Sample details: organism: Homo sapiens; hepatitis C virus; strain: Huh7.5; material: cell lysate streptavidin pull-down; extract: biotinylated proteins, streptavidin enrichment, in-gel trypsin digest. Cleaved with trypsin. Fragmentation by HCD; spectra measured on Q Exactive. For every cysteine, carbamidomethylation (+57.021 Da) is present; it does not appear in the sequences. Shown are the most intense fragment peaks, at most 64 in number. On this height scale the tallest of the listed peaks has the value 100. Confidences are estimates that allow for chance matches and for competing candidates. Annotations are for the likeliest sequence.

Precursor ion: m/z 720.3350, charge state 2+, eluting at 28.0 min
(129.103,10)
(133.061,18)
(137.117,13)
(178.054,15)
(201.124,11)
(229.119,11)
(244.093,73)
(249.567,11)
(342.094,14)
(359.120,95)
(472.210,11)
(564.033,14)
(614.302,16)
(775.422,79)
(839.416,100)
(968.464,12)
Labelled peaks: y9 = 839.416; b3 = 359.120; y9-CH4SO = 775.422; b2 = 244.093; y6 = 614.302; b3-NH3 = 342.094; y1-H2O = 137.117; y10 = 968.464; internal DL-CO = 201.124; internal DL = 229.119; b4 = 472.210
Sequence: DQDLEPGAPSM(ox)GAK(+8)
Posterior probability: 0.90
Monoisotopic mass: 1438.6490 Da | Protein: Bifunctional glutamate/proline--tRNA ligase (EPRS1, P07814) | Residues: 1464-1477 | Neutral mass: 1438.655 Da | Residues the ladder does not order: D1-Q2, P6-A8, P9-K14